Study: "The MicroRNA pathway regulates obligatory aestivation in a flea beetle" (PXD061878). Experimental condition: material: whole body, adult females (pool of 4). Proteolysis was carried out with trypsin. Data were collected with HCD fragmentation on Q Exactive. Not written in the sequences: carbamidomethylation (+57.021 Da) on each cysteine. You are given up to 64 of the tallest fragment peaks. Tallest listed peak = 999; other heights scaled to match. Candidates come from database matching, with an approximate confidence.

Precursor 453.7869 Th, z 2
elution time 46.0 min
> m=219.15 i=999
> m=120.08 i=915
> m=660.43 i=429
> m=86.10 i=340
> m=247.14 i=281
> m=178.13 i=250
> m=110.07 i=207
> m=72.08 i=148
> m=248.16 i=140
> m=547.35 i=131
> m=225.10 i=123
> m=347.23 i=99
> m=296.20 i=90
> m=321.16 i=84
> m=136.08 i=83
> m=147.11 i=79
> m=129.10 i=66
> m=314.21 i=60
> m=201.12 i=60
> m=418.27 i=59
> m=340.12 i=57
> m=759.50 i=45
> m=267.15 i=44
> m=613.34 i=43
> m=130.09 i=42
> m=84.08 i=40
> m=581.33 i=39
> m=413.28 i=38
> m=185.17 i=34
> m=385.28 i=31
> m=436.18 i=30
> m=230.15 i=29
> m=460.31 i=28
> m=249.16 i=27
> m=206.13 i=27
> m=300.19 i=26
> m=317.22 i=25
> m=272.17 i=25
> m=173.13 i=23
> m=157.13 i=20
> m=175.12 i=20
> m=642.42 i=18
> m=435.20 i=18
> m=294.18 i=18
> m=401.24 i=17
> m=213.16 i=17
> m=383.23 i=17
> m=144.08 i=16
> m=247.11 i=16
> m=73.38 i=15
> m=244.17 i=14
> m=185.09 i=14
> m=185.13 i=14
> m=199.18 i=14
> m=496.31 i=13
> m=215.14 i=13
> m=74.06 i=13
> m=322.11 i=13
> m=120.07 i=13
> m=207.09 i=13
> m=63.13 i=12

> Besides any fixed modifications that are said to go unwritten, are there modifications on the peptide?
No, nothing to report.

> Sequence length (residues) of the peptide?
A total of 8 residues.

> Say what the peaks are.
mz,ion
72.08,immonium V
74.06,immonium T
84.08,immonium K-NH3
86.10,immonium L/I
120.08,immonium F
129.10,y(1)-H2O
130.09,y(1)-NH3
147.11,y(1)
173.13,int LS-CO
185.17,int VL-CO
201.12,int LS
213.16,int VL
219.15,a(2)
230.15,y(2)-H2O
247.14,b(2)
248.16,y(2)
296.20,int LSI-H2O
300.19,int VLS
314.21,int LSI
347.23,y(3)
401.24,int SIVT
413.28,int VLSI
460.31,y(4)
547.35,y(5)
642.42,y(6)-H2O
660.43,y(6)
759.50,y(7)

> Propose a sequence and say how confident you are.
#1 FVLSIVTK (confident)

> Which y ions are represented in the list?
y1, y2, y3, y4, y5, y6 and y7.

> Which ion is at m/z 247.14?
At m/z 247.14 the ion is b(2), which denotes the first 2 residues (FV), charge 1+.

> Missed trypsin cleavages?
Missed sites: 0.

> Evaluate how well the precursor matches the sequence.
By calculation the m/z is 453.7866, which means an error of +0.7 ppm.